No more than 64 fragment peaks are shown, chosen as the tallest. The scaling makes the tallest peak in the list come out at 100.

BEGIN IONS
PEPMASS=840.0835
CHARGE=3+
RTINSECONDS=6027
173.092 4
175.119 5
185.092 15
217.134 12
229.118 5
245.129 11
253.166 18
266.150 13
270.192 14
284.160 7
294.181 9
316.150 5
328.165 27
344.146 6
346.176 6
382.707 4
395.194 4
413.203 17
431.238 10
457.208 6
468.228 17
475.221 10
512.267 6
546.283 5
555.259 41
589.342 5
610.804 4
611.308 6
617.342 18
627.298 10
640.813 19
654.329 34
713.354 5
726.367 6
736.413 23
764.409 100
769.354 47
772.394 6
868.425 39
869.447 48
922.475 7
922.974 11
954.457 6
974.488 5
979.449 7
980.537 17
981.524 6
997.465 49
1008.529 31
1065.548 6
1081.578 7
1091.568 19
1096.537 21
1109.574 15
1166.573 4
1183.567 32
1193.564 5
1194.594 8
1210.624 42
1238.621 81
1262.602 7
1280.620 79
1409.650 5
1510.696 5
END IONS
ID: LRPSYFPFTEPSVEVDVSC[Propionamide]FK
ID confidence: 90%
Intensity explained: 87% | Backbone bonds with an ion: 16 of 20 | Protein match: Phenylalanine--tRNA ligase alpha subunit (pheS, Q8CWX1) | Location: 252-272 | Neutral mass: 2517.229 Da | Residues the ladder does not order: L1-R2, P3-Y5, F20-K21
Interpreted peaks:
294.181: y2
468.228: y3
555.259: y4
654.329: y5
769.354: y6
868.425: y7
997.465: y8
1096.537: y9
1183.567: y10
1280.620: y11
640.813: y11^2
1409.650: y12
1510.696: y13
270.192: b2
617.342: b5
764.409: b6
382.707: b6^2
431.238: b7^2
1008.529: b8
1109.574: b9
1238.621: b10
979.449: y8-18
1262.602: y11-18
253.166: b2-17
175.119: b3-18^2
1091.568: b9-18
546.283: b9-18^2
610.804: b10-18^2
589.342: a5
736.413: a6
980.537: a8
1081.578: a9
1210.624: a10
185.092: internal PS
217.134: internal FP-28
229.118: internal VE
245.129: internal FP
266.150: internal PSV-18
284.160: internal PSV
316.150: internal SVE
328.165: internal PFT-18
344.146: internal EVD
346.176: internal PFT
413.203: internal EPSV
475.221: internal PFTE
627.298: internal PSVEVD
611.308: b10-18^2 13C

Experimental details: Biological source: Streptococcus mutans serotype C. Sample details: material: cytoplasmic membrane; medium: Terleckyj defined medium; genotype: srtA deletion. Digestion was done with trypsin. Analysis was carried out on Q Exactive HF.